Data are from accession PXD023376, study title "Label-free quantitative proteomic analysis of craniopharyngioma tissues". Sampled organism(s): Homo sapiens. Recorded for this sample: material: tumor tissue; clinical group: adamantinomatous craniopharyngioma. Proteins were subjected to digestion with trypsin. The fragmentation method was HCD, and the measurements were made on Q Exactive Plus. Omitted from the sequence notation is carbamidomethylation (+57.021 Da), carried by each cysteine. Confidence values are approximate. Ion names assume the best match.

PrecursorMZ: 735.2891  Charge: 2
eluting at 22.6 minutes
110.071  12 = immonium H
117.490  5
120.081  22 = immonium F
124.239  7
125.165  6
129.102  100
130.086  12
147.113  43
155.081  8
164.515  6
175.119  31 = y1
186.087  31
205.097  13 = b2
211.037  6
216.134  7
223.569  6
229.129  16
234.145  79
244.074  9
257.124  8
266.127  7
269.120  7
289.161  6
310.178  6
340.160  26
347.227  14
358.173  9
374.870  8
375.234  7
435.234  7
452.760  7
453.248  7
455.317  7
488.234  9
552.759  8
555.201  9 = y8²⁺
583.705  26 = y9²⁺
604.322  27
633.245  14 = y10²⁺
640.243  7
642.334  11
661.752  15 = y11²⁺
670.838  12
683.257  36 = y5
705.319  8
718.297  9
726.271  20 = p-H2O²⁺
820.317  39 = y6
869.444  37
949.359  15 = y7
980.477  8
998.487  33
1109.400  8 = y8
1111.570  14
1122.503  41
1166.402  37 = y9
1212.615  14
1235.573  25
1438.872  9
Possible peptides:
  FGVGCEHTCSCR (99%)
Mods: only the fixed ones
Chemical formula: C57H88N20O20S3
Precursor error: -0.6 ppm
Cleavages seen: 8 of 11
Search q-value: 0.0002
Protein match: Multiple epidermal growth factor-like domains protein 6 (MEGF6, O75095)
Precursor neutral mass: 1468.564 Da
Order not fixed by the main ion series: T8-C11